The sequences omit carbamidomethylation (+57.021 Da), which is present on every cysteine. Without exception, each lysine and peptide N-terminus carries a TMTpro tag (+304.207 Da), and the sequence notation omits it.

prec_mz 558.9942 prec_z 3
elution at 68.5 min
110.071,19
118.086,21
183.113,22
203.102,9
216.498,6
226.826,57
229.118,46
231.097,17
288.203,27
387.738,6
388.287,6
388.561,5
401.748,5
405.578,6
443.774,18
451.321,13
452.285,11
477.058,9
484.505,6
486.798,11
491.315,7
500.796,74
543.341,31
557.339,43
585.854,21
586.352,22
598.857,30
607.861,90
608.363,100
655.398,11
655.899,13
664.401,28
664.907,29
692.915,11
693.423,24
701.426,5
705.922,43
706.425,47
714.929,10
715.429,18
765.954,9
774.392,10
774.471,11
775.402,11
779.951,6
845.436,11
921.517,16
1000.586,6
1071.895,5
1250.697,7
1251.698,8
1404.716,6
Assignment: SRLPQNITLTEV - almost certain
Monoisotopic mass: 1673.9637 Da
Precursor error: -1.7 ppm
Share of listed intensity explained: 59%
Backbone bonds with an ion: 7 of 11
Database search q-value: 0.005
Precursor neutral mass: 1673.961 Da
Order taken from the database: S1-Q5
Ions assigned: {"y1": 118.086, "int(TE-CO)": 203.102, "y2-H2O": 229.118, "int(TE)": 231.097, "b5++": 443.774, "b6++": 500.796, "b7++": 557.339, "b8-H2O++": 598.857, "b8++": 607.861, "b8++ isotope": 608.363, "b9-H2O++": 655.398, "b9-H2O++ isotope": 655.899, "b9++": 664.401, "b9++ isotope": 664.907, "b10-H2O++": 705.922, "b10-H2O++ isotope": 706.425, "b10++": 714.929, "b6": 1000.586}

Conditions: Enzyme used for proteolysis: trypsin. Analysis was carried out on Orbitrap Fusion Lumos.